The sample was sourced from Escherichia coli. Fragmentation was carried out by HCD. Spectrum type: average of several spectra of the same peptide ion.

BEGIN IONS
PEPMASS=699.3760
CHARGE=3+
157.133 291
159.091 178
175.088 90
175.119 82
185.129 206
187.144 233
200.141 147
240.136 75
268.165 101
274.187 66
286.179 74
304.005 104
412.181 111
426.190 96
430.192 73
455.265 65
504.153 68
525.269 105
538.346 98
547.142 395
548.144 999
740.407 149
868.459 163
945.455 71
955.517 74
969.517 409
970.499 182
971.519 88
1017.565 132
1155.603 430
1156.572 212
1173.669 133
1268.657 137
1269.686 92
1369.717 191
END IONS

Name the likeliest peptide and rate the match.
ALTIDGGVTLWTQSDLLHR
Probability: 99%

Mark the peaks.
{"a2": 157.133, "immonium W": 159.091, "y1": 175.119, "b2": 185.129, "b3-H2O": 268.165, "b3": 286.179, "y4": 538.346, "y6": 740.407, "y7": 868.459, "y8": 969.517, "y9": 1155.603, "y10": 1268.657, "y11": 1369.717}

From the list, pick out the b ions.
b2 and b3.

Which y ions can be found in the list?
y1, y4, y6, y7, y8, y9, y10 and y11.

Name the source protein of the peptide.
Outer membrane protein assembly factor BamB (bamB, P77774), residues 307 to 325.

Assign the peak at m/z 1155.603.
The identity of the m/z 1155.603 peak is y9: the last 9 residues (WTQSDLLHR), charge 1+.